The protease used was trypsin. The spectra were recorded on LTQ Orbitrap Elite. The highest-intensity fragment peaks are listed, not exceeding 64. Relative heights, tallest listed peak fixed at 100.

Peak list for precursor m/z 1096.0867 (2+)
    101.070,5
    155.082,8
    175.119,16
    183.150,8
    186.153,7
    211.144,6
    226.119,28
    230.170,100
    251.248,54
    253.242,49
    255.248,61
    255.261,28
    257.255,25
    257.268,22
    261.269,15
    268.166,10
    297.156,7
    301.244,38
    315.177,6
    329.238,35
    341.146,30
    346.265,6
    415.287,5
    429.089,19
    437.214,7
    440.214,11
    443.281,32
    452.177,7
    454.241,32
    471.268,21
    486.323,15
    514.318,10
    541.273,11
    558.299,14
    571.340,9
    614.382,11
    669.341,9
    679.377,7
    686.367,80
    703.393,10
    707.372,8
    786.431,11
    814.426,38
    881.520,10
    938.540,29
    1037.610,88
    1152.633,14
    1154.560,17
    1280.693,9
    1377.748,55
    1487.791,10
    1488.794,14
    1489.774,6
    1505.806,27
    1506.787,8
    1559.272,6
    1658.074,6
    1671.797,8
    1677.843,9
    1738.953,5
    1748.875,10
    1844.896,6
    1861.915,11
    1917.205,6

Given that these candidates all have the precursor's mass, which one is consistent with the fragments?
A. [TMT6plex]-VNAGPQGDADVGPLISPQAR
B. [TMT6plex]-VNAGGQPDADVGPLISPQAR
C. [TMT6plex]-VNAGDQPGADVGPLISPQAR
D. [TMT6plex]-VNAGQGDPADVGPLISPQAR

C, [TMT6plex]-VNAGDQPGADVGPLISPQAR.

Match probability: 99%
Fragment ions: imm(Q) = 101.070; internal-PG = 155.082; y1 = 175.119; internal-PL-CO = 183.150; internal-PL = 211.144; internal-QP = 226.119; tag ion = 230.170; internal-GPL = 268.166; internal-PQA = 297.156; a1 = 301.244; b1 = 329.238; internal-DQP = 341.146; a2 = 415.287; internal-PGADV = 440.214; b2 = 443.281; y4-NH3 = 454.241; y4 = 471.268; a3 = 486.323; b3 = 514.318; y5-NH3 = 541.273; y5 = 558.299; b4 = 571.340; b5-NH3 = 669.341; b5 = 686.367; a6 = 786.431; b6 = 814.426; y8 = 881.520; y9 = 938.540; y10 = 1037.610; y11 = 1152.633; b10 = 1154.560; y13 = 1280.693; y14 = 1377.748; y15-H2O = 1487.791; y15-H2O 13C = 1488.794; y15 = 1505.806; y17 = 1677.843